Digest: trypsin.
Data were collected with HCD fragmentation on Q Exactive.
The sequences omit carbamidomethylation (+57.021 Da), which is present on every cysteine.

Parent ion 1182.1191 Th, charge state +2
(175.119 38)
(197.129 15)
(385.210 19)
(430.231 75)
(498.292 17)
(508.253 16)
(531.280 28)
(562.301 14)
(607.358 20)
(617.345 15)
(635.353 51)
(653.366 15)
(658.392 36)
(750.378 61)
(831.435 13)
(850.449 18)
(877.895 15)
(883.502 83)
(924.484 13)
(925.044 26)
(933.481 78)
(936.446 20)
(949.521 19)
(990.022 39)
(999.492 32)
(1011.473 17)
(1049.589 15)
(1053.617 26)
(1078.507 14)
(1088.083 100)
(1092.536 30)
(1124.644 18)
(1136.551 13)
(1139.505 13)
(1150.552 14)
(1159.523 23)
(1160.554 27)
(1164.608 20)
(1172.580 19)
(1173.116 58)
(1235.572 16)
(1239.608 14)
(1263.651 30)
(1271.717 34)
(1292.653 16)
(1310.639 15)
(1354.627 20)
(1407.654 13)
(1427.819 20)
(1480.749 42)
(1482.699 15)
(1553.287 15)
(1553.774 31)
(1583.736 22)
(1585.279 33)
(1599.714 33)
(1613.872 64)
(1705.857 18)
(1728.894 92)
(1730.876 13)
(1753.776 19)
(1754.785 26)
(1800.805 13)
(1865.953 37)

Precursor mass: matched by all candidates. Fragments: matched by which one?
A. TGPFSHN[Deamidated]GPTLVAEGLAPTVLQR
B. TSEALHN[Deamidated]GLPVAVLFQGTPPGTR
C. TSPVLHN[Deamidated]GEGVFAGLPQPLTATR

C
Matching b and y ions: 1 for A, 2 for B and 22 for C.

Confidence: confident, 99%
Ions assigned:
| m/z | ion |
|---|---|
| 175.12 | y1 |
| 658.39 | y6 |
| 883.50 | y8 |
| 1053.62 | y10 |
| 1124.64 | y11 |
| 1271.72 | y12 |
| 1613.87 | y16 |
| 1728.89 | y17 |
| 1865.95 | y18 |
| 933.48 | y18(2+) |
| 990.02 | y19(2+) |
| 1088.08 | y21(2+) |
| 385.21 | b4 |
| 498.29 | b5 |
| 635.35 | b6 |
| 750.38 | b7 |
| 936.45 | b9 |
| 1092.54 | b11 |
| 1239.61 | b12 |
| 1310.64 | b13 |
| 1480.75 | b15 |
| 1705.86 | b17 |
| 924.48 | y18-H2O(2+) |
| 617.35 | b6-H2O |
| 607.36 | a6 |
| 1173.12 | p-H2O(2+) |
| 197.13 | int PV |
| 562.30 | int PVLHN[Deamidated] |